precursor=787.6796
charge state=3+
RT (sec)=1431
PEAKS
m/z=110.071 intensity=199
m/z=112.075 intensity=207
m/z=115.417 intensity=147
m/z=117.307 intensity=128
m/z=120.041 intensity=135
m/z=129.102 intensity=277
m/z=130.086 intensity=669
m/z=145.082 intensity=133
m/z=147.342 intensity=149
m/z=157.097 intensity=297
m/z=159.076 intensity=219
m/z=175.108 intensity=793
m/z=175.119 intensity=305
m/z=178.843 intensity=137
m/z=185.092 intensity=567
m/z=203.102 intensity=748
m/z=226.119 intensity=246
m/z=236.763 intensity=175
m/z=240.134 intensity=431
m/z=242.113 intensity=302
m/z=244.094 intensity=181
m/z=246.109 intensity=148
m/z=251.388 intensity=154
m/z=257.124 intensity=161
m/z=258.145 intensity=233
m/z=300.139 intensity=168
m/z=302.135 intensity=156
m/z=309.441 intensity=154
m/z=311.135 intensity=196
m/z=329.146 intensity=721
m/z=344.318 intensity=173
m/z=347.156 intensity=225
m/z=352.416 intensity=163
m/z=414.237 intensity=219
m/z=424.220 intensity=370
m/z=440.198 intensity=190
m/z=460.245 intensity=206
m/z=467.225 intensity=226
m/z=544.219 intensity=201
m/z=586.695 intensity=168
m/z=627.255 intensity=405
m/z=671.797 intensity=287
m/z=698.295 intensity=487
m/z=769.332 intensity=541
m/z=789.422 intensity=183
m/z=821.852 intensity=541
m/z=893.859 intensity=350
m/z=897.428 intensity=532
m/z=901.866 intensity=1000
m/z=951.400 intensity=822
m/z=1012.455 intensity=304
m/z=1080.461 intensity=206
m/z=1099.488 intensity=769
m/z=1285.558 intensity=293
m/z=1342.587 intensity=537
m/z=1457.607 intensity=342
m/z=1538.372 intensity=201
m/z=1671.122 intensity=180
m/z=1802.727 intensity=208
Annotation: [(159.08, "TG internal"), (175.11, "a2"), (175.12, "y1"), (185.09, "b2-H2O"), (203.10, "b2"), (240.13, "GSI-H2O internal"), (242.11, "b3-H2O"), (244.09, "QD internal"), (246.11, "TGS internal"), (258.15, "GSI internal"), (329.15, "b4-H2O"), (347.16, "b4"), (460.25, "b5"), (467.23, "y3"), (627.26, "y4"), (671.80, "y11(2+)"), (698.30, "y5"), (769.33, "y6"), (821.85, "y14(2+)"), (897.43, "y7"), (901.87, "y15(2+)"), (951.40, "y16(2+)"), (1012.46, "y8"), (1099.49, "y9"), (1285.56, "y10"), (1342.59, "y11"), (1457.61, "y12"), (1802.73, "y15")]
Match: TTGSIVC[Carbamidomethyl]GQDGWSDKAAC[Carbamidomethyl]YER
Match probability: 99%
Modified residues: carbamidomethylation on C7 and carbamidomethylation on C18
Formula: C97H149N29O36S2
Error: +0.3 ppm
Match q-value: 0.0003
Neutral mass: 2360.017 Da

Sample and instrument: Enzymatic digestion was performed using trypsin. Acquisition was done on Q Exactive.